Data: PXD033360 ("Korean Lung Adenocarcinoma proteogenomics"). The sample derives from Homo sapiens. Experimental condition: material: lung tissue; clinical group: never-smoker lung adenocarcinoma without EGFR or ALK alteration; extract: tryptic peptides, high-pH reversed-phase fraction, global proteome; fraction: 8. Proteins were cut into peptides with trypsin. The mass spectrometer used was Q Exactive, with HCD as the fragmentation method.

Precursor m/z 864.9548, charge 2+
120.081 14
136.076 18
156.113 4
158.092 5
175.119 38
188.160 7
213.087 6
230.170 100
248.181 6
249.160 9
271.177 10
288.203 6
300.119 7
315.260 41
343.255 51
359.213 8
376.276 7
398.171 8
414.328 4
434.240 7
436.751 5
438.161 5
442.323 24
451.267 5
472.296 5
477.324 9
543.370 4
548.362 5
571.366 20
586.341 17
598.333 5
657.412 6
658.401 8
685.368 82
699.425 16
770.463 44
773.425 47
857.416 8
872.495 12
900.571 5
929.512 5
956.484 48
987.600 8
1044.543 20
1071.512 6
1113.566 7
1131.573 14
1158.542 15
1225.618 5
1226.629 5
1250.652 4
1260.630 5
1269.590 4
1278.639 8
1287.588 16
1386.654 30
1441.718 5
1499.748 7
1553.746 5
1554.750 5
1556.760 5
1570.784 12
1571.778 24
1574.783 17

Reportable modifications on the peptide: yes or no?
Yes, this peptide has a TMT 6/10/11-plex tag on the N-terminus.

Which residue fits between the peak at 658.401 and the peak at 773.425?
Gap: 115.024 | Match: aspartate (D) | Residue mass: 115.027

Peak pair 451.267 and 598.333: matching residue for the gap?
gap=147.066; residue=phenylalanine (F); residue mass=147.068

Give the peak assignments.
175.119 = y1 +R, 288.203 = y2 +I, 451.267 = y3 +Y, 598.333 = y4 +F, 685.368 = y5 +S, 857.416 = y7 +GD, 956.484 = y8 +V, 1071.512 = y9 +D, 1158.542 = y10 +S, 1287.588 = y11 +E, 1386.654 = y12 +V, 343.255 = b1 +[TMT6plex]-I, 442.323 = b2 +V, 571.366 = b3 +E, 658.401 = b4 +S, 773.425 = b5 +D, 872.495 = b6 +V, 929.512 = b7 +G, 1044.543 = b8 +D, 1131.573 = b9 +S, 1278.639 = b10 +F, 1441.718 = b11 +Y, 158.092 = y1-NH3, 271.177 = y2-NH3, 434.240 = y3-NH3, 1113.566 = b9-H2O, 1260.630 = b10-H2O, 315.260 = a1, 414.328 = a2, 543.370 = a3, 1250.652 = a10, 398.171 = int(SFY), 120.081 = imm(F), 136.076 = imm(Y), 230.170 = whole tag

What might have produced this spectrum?
[TMT6plex]-IVESDVGDSFYIR
Match confidence: almost certain

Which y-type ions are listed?
y1, y2, y3, y4, y5, y7, y8, y9, y10, y11 and y12.